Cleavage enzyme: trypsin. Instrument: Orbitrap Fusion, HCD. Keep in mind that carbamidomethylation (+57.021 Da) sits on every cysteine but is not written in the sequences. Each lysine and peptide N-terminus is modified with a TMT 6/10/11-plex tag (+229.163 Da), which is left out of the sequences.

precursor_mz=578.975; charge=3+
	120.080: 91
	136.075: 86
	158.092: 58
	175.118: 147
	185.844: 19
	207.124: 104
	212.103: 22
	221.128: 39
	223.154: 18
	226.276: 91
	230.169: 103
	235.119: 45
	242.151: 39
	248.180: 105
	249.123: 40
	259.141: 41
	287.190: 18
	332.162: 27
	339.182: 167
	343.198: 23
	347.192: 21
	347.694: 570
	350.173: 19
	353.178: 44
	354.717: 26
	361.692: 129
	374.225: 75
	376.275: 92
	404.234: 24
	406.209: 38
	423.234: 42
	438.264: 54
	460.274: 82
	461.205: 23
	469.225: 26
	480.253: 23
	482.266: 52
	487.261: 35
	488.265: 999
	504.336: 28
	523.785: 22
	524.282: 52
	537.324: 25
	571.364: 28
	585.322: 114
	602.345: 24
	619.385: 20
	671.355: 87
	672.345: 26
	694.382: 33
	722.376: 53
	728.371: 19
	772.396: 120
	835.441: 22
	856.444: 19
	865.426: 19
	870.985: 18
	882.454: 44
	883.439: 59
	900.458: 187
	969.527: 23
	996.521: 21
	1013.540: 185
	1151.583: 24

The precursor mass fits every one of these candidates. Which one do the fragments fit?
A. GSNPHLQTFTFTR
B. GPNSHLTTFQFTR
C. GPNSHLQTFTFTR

The answer is A, GSNPHLQTFTFTR.

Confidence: very strong
Annotation:
488.27: b3
900.46: y7
1013.54: y8
175.12: y1
361.69: b5(2+)
772.40: y6
585.32: b4
207.12: int(PH-CO)
230.17: intact tag
120.08: Imm-F
671.36: y5
460.27: a3
374.23: b2
883.44: y7-NH3
158.09: y1-NH3
722.38: b5
482.27: b7(2+)
524.28: y4
235.12: int(PH)
882.45: y7-H2O
353.18: b5-NH3(2+)
423.23: y3
259.14: y2-NH3
249.12: int(TF)
221.13: int(TF-CO)
242.15: int(LQ)
406.21: y3-NH3
694.38: a5
332.16: int(TFT-H2O)
672.35: y11-H2O(2+)
343.20: int(LQT)
480.25: int(HLQT)
523.79: b8-H2O(2+)
212.10: int(NP)
996.52: y8-NH3
350.17: int(TFT)
287.19: b1